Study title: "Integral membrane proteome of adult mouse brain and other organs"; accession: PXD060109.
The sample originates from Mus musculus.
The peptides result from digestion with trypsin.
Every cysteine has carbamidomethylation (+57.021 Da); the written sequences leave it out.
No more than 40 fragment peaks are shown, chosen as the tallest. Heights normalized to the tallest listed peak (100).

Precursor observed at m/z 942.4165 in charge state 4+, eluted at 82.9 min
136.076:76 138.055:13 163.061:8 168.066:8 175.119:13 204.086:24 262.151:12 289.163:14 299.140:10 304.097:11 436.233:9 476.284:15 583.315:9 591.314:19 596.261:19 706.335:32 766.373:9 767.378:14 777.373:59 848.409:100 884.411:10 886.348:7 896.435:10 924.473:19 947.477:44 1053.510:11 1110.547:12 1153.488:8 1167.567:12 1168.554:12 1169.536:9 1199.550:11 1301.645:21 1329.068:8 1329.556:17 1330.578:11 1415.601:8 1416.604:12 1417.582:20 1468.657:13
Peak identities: y1 at 175.119; y2 at 262.151; y4 at 476.284; y5 at 591.314; y6 at 706.335; y7 at 777.373; y8 at 848.409; y9 at 947.477; y10 at 1110.547; y11 at 1167.567; b6 at 583.315; b11 at 1199.550; b14 at 1468.657; b27^2 at 1329.068; Y immonium at 136.076
Best candidate: LSDPAVCGDRQPGDPSNTSAEDGADSGYVAADDTLSR (probable, 90%)
Chemical formula: C151H236N46O65S
Calculated mass: 3765.6296 Da
Precursor error: +1.9 ppm
Backbone bonds with an ion: 13 of 36
From protein: Syntaphilin (Snph, Q80U23)
Species: Mus musculus
Order not shown by the fragments: L1-V6, C7-Q11, P12-D14, P15-S26, T34-L35
Looks chimeric with: MDGYSCDGTQGICFGGR (2+), giving y3 at 289.163; b3 at 304.097; y4 at 436.233; y5 at 596.261; y7 at 766.373